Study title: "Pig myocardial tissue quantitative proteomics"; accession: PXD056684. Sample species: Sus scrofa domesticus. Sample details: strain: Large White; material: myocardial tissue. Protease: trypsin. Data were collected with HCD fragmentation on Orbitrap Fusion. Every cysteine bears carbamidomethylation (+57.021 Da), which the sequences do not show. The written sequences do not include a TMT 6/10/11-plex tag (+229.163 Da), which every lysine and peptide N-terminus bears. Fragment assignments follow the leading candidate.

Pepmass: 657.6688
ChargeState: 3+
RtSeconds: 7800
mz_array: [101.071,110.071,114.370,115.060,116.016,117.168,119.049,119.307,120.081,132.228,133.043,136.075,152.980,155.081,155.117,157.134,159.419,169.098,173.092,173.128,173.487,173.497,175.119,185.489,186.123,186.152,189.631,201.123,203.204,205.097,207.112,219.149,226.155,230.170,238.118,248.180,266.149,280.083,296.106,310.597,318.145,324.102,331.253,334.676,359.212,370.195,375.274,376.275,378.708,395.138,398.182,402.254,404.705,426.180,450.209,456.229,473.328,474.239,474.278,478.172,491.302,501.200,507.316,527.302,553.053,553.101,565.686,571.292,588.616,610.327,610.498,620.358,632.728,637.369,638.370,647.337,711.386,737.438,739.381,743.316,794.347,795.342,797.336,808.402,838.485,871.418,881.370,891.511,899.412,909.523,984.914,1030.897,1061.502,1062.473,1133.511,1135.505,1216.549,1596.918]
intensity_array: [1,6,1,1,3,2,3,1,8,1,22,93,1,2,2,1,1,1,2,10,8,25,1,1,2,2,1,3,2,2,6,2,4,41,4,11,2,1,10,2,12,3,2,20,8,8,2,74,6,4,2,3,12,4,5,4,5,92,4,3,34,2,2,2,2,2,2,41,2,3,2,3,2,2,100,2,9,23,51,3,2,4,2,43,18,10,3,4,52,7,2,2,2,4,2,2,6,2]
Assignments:
- 376.275: y1 +K
- 491.302: y2 +D
- 638.370: y3 +F
- 737.438: y4 +V
- 838.485: y5 +T
- 909.523: y6 +A
- 359.212: b1 +E
- 474.239: b2 +D
- 571.292: b3 +P
- 739.381: b5 +PA
- 899.412: b6 +C
- 1062.473: b7 +Y
- 1133.511: b8 +A
- 474.278: y2-17
- 620.358: y3-18
- 891.511: y6-18
- 456.229: b2-18
- 1216.549: b9-18
- 711.386: a5
- 871.418: a6
- 155.081: AT-18 internal
- 169.098: PA internal
- 173.092: AT internal
- 173.128: TV-28 internal
- 201.123: TV internal
- 266.149: PPA internal
- 296.106: CY-28 internal
- 324.102: CY internal
- 395.138: ACY internal
- 426.180: PPAC internal
- 120.081: imm. F
- 133.043: imm. C(cam)
- 136.075: imm. Y
- 230.170: tag ion
Likeliest peptide: EDPPACYATVFDK, probability 99%
Modified residues: only the fixed ones
Formula: C83[13C]8H137N17[15N]2O27S
Calculated monoisotopic mass: 1969.9861 Da
Explained intensity: 74%
Measured neutral mass: 1969.985 Da
Order not shown by the fragments: P4-A5